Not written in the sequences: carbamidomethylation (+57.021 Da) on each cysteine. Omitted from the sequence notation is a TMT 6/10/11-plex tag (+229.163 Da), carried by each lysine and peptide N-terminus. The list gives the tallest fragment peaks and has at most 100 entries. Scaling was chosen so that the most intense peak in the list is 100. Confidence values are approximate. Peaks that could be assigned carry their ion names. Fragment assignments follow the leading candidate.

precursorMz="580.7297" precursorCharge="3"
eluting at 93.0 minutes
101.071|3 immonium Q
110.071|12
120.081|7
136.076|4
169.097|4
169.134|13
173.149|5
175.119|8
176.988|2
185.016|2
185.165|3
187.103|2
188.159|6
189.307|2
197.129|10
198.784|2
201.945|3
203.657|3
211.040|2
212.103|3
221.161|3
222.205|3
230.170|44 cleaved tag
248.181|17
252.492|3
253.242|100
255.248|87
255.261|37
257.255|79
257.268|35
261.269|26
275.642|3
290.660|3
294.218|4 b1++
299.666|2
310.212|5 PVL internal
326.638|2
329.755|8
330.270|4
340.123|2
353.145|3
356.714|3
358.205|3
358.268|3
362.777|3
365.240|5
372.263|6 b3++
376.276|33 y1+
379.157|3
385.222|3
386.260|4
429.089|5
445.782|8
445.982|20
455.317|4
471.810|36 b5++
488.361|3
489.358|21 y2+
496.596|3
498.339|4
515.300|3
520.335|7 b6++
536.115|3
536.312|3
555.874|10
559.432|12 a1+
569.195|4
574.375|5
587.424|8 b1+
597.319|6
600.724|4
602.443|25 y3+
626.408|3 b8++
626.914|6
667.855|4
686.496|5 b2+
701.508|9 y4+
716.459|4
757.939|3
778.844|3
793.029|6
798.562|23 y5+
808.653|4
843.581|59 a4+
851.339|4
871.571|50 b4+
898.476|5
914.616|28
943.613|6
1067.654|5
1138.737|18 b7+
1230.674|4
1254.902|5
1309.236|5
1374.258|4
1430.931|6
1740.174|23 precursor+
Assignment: KVGQAPVLLK
ID confidence: 99%
PTMs: only the fixed ones
Chemical formula: C73[13C]12H149N16[15N]3O18
Precursor error: +1.8 ppm
Protein's organism: Cyprinodon variegatus
Order not shown by the fragments: none

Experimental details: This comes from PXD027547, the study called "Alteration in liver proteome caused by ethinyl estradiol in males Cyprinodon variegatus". The sample was prepared from Cyprinodon variegatus. Sample details: run type: fraction series; material: liver; sex: male; TMT mix: 5 ethinyl estradiol 100 ng/L pools and 5 solvent control (DMSO) pools; time: 7 days exposure. Proteins were digested with trypsin. Which instrument? LTQ Orbitrap Elite.